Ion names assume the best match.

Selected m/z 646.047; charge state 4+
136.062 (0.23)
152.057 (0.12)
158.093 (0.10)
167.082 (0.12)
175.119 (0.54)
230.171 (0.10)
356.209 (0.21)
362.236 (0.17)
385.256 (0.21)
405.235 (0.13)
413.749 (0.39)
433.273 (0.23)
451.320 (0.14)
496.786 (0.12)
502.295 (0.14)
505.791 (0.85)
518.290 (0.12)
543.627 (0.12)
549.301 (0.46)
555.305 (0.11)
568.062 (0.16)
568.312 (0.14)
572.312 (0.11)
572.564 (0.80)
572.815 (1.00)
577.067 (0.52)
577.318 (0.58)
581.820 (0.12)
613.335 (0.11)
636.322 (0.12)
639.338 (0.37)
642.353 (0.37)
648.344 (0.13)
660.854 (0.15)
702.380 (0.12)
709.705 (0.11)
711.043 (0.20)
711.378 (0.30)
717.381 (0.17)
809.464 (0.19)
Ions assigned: no assignments
Best candidate: not identified

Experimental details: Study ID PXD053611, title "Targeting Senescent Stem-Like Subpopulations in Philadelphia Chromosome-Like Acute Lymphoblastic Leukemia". The origin of the sample is Mus musculus. The sample: run type: fraction series; material: leukemia cells from xenograft; health: CRLF2-rearranged Ph-like B-cell acute lymphoblastic leukemia; treatment: ruxolitinib in vivo; extract: TiO2 phosphopeptide enrichment; mixed channels: ruxolitinib 0, 3, 7, 28, 56 days in two xenograft models; fraction: 9. Digestion: trypsin. Acquisition details: instrument Q Exactive HF, fragmentation HCD.